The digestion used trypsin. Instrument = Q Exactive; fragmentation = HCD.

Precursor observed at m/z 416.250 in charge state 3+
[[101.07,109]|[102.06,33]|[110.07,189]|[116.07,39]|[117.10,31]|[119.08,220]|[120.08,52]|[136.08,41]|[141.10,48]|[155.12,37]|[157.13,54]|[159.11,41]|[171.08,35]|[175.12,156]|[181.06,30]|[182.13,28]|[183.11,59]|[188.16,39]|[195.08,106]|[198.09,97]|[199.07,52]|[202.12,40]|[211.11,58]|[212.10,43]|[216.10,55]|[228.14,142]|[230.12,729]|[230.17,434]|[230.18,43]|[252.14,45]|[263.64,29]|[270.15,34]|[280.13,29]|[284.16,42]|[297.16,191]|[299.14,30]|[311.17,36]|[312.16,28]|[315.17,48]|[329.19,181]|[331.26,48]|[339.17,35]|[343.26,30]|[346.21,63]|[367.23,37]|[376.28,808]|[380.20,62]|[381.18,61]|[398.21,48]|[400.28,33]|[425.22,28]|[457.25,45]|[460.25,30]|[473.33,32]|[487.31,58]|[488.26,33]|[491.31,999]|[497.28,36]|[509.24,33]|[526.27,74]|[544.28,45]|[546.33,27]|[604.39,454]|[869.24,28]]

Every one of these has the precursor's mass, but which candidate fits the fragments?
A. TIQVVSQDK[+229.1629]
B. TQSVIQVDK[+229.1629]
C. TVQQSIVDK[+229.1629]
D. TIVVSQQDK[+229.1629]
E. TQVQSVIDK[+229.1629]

Option E.

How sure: 0.99
Ion assignments: [(101.07, "Imm-Q"), (198.09, "internal-QS-18"), (202.12, "a2"), (212.10, "b2-18"), (216.10, "internal-QS"), (228.14, "internal-QV"), (230.12, "b2"), (230.17, "cleaved tag"), (297.16, "internal-VQS-18"), (311.17, "b3-18"), (312.16, "b3-17"), (315.17, "internal-VQS"), (329.19, "b3"), (376.28, "y1"), (457.25, "b4"), (491.31, "y2"), (526.27, "b5-18"), (544.28, "b5"), (604.39, "y3")]